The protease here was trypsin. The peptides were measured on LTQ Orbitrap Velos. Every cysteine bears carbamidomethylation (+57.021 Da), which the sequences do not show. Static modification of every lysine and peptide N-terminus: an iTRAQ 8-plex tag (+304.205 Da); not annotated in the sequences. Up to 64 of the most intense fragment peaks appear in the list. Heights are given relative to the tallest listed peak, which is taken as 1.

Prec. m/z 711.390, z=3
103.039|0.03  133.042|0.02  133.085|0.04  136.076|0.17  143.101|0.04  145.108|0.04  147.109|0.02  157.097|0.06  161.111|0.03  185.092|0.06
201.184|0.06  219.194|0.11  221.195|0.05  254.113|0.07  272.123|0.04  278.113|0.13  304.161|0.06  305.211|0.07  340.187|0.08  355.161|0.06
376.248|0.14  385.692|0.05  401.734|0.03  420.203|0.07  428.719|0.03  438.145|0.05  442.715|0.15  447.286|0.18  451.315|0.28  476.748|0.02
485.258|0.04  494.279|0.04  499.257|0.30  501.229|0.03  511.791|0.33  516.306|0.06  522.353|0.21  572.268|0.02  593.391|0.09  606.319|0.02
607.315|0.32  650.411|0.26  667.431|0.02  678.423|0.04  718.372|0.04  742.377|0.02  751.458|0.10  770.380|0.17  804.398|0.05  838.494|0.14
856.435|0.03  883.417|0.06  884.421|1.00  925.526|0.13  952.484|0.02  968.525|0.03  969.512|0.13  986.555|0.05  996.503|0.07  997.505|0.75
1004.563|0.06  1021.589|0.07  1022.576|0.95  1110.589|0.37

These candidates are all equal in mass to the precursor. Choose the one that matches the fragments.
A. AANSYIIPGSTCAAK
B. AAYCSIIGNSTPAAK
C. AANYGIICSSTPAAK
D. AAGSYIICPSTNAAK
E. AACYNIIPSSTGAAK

Answer: E
Count the b and y ions that match: 5 for A, 6 for B, 5 for C, 5 for D and 16 for E.

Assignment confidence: confident, 99%
Peak annotations:
133.042 → imm. C(cam)
136.076 → imm. Y
157.097 → internal PS-28
185.092 → internal PS
254.113 → internal PSS-18
272.123 → internal PSS
278.113 → internal YN
305.211 → tag ion
376.248 → b_1
438.145 → internal CYN
447.286 → b_2
451.315 → y_1
501.229 → internal PSSTGA
511.791 → y_8^2+
522.353 → y_2
593.391 → y_3
607.315 → b_3
650.411 → y_4
751.458 → y_5
770.380 → b_4
838.494 → y_6
884.421 → b_5
925.526 → y_7
969.512 → a_6
997.505 → b_6
1004.563 → y_8-18
1022.576 → y_8
1110.589 → b_7